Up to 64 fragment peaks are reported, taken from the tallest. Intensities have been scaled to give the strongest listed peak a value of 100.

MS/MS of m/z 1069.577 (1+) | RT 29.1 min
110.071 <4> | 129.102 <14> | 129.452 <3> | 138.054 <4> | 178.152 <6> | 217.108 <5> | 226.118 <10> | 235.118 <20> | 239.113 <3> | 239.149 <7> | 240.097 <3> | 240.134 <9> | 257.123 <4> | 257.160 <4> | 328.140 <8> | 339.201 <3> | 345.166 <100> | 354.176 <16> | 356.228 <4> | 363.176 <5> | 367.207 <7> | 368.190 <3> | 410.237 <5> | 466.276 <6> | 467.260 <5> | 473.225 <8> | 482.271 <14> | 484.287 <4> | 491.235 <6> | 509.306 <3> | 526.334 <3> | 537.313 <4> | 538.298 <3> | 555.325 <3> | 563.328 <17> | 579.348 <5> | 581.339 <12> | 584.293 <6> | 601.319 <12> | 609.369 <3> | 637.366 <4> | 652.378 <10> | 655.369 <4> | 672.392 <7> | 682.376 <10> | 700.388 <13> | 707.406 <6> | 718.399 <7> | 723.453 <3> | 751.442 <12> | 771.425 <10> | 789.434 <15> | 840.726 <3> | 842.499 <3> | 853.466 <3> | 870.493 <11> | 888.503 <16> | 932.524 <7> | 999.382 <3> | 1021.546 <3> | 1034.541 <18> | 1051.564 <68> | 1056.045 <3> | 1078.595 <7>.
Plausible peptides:
1) HPQQKVAVY, 99%
Mods: none
Chemical formula: C49H76N14O13
Explained intensity: 45%
Bond coverage: 7 of 8
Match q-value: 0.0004
Ion assignments: y5 579.348 | y6 707.406 | y8 932.524 | b2 235.118 | b3 363.176 | b4 491.235 | b6 718.399 | b7 789.434 | b8 888.503 | b4-H2O 473.225 | b5-H2O 601.319 | b6-H2O 700.388 | b7-H2O 771.425 | b8-H2O 870.493 | parent-H2O 1051.564 | internal-PQQ 354.176 | internal-QKV 356.228 | internal-PQQK 482.271 | internal-QQKV 484.287 | internal-PQQKV 581.339 | internal-PQQKVA 652.378 | Imm-H 110.071

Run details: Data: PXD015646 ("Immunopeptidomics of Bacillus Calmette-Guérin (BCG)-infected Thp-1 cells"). Protease treatment was omitted before the peptides were measured. Spectra from Orbitrap Fusion Lumos.